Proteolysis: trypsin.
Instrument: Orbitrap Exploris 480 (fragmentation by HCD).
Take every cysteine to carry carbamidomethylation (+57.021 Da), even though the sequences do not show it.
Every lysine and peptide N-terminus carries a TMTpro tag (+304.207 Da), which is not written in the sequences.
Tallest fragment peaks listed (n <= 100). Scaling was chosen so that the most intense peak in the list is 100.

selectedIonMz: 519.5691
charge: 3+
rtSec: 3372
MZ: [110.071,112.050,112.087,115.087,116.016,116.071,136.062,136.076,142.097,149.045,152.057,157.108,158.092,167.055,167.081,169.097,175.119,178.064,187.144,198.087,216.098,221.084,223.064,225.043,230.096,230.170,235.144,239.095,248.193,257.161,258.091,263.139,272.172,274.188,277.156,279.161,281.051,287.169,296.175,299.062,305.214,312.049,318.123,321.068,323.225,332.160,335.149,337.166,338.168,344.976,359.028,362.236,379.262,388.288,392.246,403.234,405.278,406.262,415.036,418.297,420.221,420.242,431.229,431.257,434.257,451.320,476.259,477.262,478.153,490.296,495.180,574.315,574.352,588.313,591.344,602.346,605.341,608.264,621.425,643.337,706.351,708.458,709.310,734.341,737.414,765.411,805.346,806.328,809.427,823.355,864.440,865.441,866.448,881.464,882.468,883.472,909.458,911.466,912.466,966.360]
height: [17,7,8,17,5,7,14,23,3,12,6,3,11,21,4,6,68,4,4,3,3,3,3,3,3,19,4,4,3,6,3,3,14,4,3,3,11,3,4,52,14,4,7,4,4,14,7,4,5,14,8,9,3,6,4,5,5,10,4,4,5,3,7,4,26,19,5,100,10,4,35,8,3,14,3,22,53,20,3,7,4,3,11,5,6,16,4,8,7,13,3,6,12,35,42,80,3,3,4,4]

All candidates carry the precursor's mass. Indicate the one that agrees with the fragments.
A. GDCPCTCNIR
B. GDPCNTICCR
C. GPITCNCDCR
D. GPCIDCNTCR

Selected: B, GDPCNTICCR.

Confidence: 99%
Ion assignments:
b2	477.262
y1	175.119
y3	495.180
y4	608.264
tag ion	305.214
y6	823.355
y1-17	158.092
y5	709.310
y3-17	478.153
b1	362.236
y6-17	806.328
b3	574.315
imm(R-17)	112.087
y2-17	318.123
y2	335.149
b4	734.341
y6-18	805.346
y7-17	966.360
a4	706.351
y1-18	157.108